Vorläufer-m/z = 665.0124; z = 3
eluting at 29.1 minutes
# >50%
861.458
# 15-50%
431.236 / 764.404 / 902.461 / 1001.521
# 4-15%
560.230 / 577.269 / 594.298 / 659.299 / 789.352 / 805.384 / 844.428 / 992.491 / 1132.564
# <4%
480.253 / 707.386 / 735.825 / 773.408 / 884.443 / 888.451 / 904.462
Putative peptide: TKIPGFEEVMPGLNFGTR [highly likely, 90%]
Theoretical neutral mass: 1992.0139 Da | Precursor error: +0.7 ppm | Backbone bonds with an ion: 8 of 17 | Precursor neutral mass: 1992.015 Da | Stretches of unproven order: T1-E7, F15-R18
Explained peaks: 431.236 y8++ | 480.253 y4 | 560.230 internal PGFEE | 577.269 y5-NH3 | 594.298 y5 | 659.299 internal PGFEEV | 707.386 y6 | 764.404 y7 | 773.408 b7 | 844.428 y8-NH3 | 861.458 y8 | 884.443 b8-H2O | 902.461 b8 | 992.491 y9 | 1001.521 b9 | 1132.564 b10

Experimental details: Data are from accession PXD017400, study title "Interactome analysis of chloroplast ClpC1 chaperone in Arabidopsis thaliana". The sample analysed here came from Arabidopsis thaliana. Conditions of this sample: material: rosette leaf, StrepTactin affinity eluate. Digest: trypsin. Acquisition was done on Q Exactive.